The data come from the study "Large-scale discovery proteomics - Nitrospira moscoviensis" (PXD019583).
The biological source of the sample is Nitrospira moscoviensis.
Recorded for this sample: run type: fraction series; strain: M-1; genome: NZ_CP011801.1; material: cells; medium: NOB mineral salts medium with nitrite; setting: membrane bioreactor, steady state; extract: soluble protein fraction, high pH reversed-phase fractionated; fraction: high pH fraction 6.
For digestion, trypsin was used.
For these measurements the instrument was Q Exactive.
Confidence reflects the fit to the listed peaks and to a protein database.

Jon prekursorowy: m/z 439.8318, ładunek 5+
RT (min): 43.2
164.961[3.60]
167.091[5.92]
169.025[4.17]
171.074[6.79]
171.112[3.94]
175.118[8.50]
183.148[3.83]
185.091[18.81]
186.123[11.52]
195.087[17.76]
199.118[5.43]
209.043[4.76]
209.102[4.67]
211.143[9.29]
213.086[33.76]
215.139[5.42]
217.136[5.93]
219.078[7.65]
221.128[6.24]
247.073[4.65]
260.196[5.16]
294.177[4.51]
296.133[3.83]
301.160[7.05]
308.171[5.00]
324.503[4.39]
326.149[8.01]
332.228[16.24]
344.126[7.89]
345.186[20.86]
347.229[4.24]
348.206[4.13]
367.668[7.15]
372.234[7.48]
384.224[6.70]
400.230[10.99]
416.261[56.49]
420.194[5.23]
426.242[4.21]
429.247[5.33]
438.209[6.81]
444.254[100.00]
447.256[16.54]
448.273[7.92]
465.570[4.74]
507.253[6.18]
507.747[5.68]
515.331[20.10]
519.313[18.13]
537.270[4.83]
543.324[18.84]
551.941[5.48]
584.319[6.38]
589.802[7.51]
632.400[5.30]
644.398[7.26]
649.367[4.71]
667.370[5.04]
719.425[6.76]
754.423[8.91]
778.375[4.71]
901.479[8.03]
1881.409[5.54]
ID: RSTVVPDMIGHTFAVHN(+0.98)GKK
Probability correct: 90%
Modified residues: deamidation on N17 | Precursor mass error: -4.1 ppm | Bond coverage: 9 of 19 | Order not shown by the fragments: R1-T3, D7-T12, A14-V15, G18-K20
Labelled peaks: 296.13 (internal-GHT), 308.17 (internal-IGH), 332.23 (y3), 344.13 (internal-PDM), 345.19 (b3), 416.26 (a4), 426.24 (b4-H2O), 429.25 (y4-H2O), 438.21 (internal-HN(+0.98)GK), 444.25 (b4), 447.26 (y4), 515.33 (a5), 543.32 (b5), 584.32 (y5), 589.80 (y11-H2O(2+)), 754.42 (y7), 778.38 (y14(2+)), 901.48 (y8)